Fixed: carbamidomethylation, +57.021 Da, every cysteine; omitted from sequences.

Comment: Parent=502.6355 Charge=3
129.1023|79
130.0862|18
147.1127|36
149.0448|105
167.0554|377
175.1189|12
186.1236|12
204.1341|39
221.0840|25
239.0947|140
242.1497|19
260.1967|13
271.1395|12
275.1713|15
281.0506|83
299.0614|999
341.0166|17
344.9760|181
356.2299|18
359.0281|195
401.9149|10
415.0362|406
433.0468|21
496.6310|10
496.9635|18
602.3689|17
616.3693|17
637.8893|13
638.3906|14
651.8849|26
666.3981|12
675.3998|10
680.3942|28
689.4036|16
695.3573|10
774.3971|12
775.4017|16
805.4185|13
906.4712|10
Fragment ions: 147.1127 = y1, 204.1341 = y2, 275.1713 = y3, 675.3998 = y13(2+), 616.3693 = b11(2+), 651.8849 = b12(2+), 680.3942 = b13(2+), 129.1023 = y1-H2O, 130.0862 = y1-NH3, 186.1236 = y2-H2O, 666.3981 = y13-H2O(2+), 496.6310 = p-H2O(3+), 496.9635 = p-NH3(3+)
Best match: RPTRPTKPPSLAGK (confidence 90%)
Precursor mass error: +0.6 ppm | Cleavages seen: 4 of 13 | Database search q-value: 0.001 | Protein match: Adenylyl cyclase-associated protein (A0A0F7ST07) | Residues whose order the peaks leave open: P2-L11

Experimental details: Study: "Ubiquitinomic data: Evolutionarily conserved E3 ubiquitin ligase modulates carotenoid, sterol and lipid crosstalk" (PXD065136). Source organism: Phaffia rhodozyma. Experimental condition: strain: CBS 6938; material: cells; time: 12 h culture; extract: K-ε-GG ubiquitin remnant peptide enrichment. Digest: trypsin. The measurements used Q Exactive HF-X as the mass spectrometer and HCD for fragmentation.